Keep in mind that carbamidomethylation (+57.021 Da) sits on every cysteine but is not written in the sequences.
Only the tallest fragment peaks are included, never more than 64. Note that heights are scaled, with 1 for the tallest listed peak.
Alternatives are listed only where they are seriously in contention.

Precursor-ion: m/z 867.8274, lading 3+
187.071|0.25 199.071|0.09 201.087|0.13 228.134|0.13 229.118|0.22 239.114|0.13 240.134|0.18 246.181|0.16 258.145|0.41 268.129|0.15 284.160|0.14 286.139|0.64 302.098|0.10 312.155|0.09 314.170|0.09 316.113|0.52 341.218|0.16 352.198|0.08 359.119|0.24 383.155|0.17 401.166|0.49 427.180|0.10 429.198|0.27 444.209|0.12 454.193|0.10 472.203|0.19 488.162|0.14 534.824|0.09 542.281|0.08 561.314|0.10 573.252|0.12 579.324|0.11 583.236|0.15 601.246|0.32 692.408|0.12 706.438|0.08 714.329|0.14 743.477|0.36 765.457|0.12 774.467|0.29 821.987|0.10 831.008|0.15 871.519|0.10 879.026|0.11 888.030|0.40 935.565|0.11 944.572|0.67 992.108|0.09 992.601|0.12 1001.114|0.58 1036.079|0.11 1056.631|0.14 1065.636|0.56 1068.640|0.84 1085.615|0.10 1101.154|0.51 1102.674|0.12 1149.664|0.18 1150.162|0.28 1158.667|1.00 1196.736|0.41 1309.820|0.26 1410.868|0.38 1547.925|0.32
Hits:
1. DGIDAEIINIHTIKPIDRELVVK | firm
Modifications: none
Calculated monoisotopic mass: 2600.4538 Da
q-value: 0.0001
From protein: 1-deoxy-D-xylulose-5-phosphate synthase (dxs_1, C7GFA2)
Stretches of unproven order: D1-I3, P15-D17, R18-V21, V22-K23
Peak identities:
246.181 y2
743.477 y6
1068.640 y9
534.824 y9^2
1196.736 y10
1309.820 y11
1410.868 y12
1547.925 y13
774.467 y13^2
831.008 y14^2
888.030 y15^2
944.572 y16^2
1001.114 y17^2
1065.636 y18^2
1101.154 y19^2
1158.667 y20^2
286.139 b3
401.166 b4
472.203 b5
601.246 b6
714.329 b7
765.457 y13-18^2
879.026 y15-18^2
935.565 y16-18^2
992.108 y17-18^2
992.601 y17-17^2
1056.631 y18-18^2
1149.664 y20-18^2
1150.162 y20-17^2
268.129 b3-18
383.155 b4-18
454.193 b5-18
583.236 b6-18
258.145 a3
444.209 a5
573.252 a6
187.071 int. DA
201.087 int. AE
228.134 int. IN
229.118 int. ID
239.114 int. HT
314.170 int. AEI
316.113 int. DAE
341.218 int. IIN
352.198 int. IHT
429.198 int. IDAE

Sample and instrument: The material is from Roseburia intestinalis L1-82. The study asks how the gut Firmicute Roseburia intestinalis degrades dietary β-mannans. Cultures grown on YCFA with glucose or acetylated galactoglucomannan (AcGGM) as sole carbon source were compared by label-free proteomics of gel-fractionated proteins. Sample conditions: strain: L1-82; genome: PRJNA30005; medium: YCFA with 0.5% glucose; time: mid-exponential phase. Digestion of the proteins employed trypsin. Run on Q Exactive, fragmented with HCD.